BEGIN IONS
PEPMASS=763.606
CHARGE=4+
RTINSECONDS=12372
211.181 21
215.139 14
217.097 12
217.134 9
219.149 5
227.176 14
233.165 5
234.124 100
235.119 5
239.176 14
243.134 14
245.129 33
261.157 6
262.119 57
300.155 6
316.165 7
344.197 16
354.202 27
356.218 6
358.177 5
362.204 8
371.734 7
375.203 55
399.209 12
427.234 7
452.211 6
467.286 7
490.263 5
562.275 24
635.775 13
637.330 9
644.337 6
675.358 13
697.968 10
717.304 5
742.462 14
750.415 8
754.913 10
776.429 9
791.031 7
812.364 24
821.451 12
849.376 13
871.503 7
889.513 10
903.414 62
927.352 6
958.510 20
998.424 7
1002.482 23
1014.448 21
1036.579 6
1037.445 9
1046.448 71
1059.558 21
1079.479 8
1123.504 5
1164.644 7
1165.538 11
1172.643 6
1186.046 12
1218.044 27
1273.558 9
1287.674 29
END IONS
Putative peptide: NFIIEPFVPHTDAEEM[Oxidation]YVC[Nethylmaleimide]IYSHR
Certainty: 90%
Elemental formula: C139H199N33O41S2 | Calculated monoisotopic mass: 3050.3943 Da | Explained intensity: 64% | Backbone bonds with an ion: 10 of 23 | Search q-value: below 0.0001 | Measured neutral mass: 3050.395 Da | Order not fixed by the main ion series: N1-F2, I4-E5, P6-V8, P9-M16, S22-R24
What each peak is: y3 399.21, y4 562.28, y5 675.36, y6 903.41, y6^2 452.21, y7 1002.48, y8 1165.54, y16^2 1046.45, y16^3 697.97, y19^2 1218.04, y19^3 812.36, b2 262.12, b3 375.20, y16-64^2 1014.45, y16-18^2 1037.45, y19-64^2 1186.05, y20-18^2 1273.56, b3-17 358.18, a2 234.12, internal IE-28 215.14, internal PF-28 217.13, internal II 227.18, internal PH 235.12, internal IE 243.13, internal PF 245.13, internal PFV 344.20, internal IIE 356.22

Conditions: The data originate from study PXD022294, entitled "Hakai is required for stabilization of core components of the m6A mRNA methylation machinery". Source organism: Drosophila melanogaster. Sample conditions: strain: S2R+; material: cells; genotype: control knockdown (lacZ dsRNA). Digestion was done with trypsin. Setup: Q Exactive Plus, HCD.